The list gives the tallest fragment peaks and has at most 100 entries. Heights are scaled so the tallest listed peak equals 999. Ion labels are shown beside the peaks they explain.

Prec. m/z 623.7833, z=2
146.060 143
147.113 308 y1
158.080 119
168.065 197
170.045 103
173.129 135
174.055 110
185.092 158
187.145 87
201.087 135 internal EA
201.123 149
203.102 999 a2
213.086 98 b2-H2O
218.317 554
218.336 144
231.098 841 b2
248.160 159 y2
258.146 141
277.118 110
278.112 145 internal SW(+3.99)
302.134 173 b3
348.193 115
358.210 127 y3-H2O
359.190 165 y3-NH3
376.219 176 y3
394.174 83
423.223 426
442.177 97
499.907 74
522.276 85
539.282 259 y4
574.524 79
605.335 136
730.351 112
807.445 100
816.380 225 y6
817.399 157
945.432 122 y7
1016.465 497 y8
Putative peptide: TEAESW(+3.99)YQTK [high, 90%]
Chemical formula: C54H79N13O21
Calculated monoisotopic mass: 1245.5513 Da
Matched intensity: 55%
Protein match: Keratin, type II cytoskeletal 5 (KRT5, P13647)
Taxon: Homo sapiens
Order not shown by the fragments: T1-E2, S5-W6

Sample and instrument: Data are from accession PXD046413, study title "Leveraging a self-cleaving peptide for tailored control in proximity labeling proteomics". Material from Homo sapiens was analysed. Sample details: material: cells; extract: streptavidin pull-down of biotinylated proteins. Enzyme: trypsin. For these measurements the instrument was Q Exactive HF. Processing: isotope clusters collapsed and converted to charge 1; other peaks left as measured.